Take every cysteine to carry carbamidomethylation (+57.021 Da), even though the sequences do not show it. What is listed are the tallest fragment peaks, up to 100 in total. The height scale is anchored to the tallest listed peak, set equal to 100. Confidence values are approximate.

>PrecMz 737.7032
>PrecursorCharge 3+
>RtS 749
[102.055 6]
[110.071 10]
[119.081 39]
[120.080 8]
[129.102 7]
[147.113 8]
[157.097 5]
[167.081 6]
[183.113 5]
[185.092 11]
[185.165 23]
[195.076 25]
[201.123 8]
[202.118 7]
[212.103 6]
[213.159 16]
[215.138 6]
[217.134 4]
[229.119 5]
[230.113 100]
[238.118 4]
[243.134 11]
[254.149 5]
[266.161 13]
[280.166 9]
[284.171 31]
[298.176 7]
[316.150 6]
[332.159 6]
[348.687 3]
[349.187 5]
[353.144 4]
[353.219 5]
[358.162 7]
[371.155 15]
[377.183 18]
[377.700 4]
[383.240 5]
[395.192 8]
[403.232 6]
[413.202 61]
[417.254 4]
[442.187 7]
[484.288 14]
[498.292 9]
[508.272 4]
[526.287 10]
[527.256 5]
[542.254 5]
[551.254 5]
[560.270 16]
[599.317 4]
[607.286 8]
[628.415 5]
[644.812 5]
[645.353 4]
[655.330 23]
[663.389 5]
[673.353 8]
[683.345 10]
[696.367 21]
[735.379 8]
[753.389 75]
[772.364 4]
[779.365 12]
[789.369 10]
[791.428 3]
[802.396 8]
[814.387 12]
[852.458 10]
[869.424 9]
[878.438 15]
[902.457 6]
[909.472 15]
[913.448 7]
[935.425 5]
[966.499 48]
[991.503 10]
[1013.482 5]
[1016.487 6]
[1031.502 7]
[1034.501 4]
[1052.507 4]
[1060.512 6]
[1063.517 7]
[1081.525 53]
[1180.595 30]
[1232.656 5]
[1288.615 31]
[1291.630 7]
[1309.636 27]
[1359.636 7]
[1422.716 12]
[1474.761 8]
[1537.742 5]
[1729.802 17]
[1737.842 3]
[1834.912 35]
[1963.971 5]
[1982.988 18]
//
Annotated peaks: 147.11 [y1] | 284.17 [y2] | 383.24 [y3] | 484.29 [y4] | 599.32 [y5] | 696.37 [y6] | 348.69 [y6²⁺] | 753.39 [y7] | 852.46 [y8] | 909.47 [y9] | 966.50 [y10] | 1081.53 [y11] | 1180.60 [y12] | 1309.64 [y13] | 655.33 [y13²⁺] | 1422.72 [y14] | 1537.74 [y15] | 1737.84 [y17] | 869.42 [y17²⁺] | 1834.91 [y18] | 991.50 [y19²⁺] | 230.11 [b2] | 377.18 [b3] | 789.37 [b7] | 902.46 [b8] | 1031.50 [b9] | 1359.64 [b13] | 129.10 [y1-H2O] | 266.16 [y2-H2O] | 735.38 [y7-H2O] | 1063.52 [y11-H2O] | 1291.63 [y13-H2O] | 1963.97 [y19-H2O] | 212.10 [b2-H2O] | 1013.48 [b9-H2O] | 202.12 [a2] | 349.19 [a3] | 157.10 [internal-GV] | 167.08 [internal-PS-H2O] | 183.11 [internal-SL-H2O] | 185.09 [internal-PS] | 201.12 [internal-SL] | 215.14 [internal-IE-CO] | 229.12 [internal-LD] | 243.13 [internal-IE] | 254.15 [internal-VGP] | 280.17 [internal-PSL-H2O] | 298.18 [internal-PSL] | 316.15 [internal-SLD] | 332.16 [internal-FPS] | 358.16 [internal-DIE] | 371.16 [internal-GPDT] | 413.20 [internal-PSLD] | 526.29 [internal-PSLDI] | 102.06 [imm(E)] | 110.07 [imm(H)] | 120.08 [imm(F)]
Sequence: TQFPSLDIEVDGGVGPDTVHK (prob. 99%)
Elemental formula: C97H151N25O34 | Calculated mass: 2210.0855 Da | Precursor mass error: +1.0 ppm | Intensity explained: 68% | Bonds covered: 18 of 20 | Stretches of unproven order: T1-Q2, S5-L6

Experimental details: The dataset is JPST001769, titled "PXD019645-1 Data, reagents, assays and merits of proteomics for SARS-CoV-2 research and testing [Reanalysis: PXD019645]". Proteins were subjected to digestion with trypsin. Spectra from Orbitrap Fusion Lumos.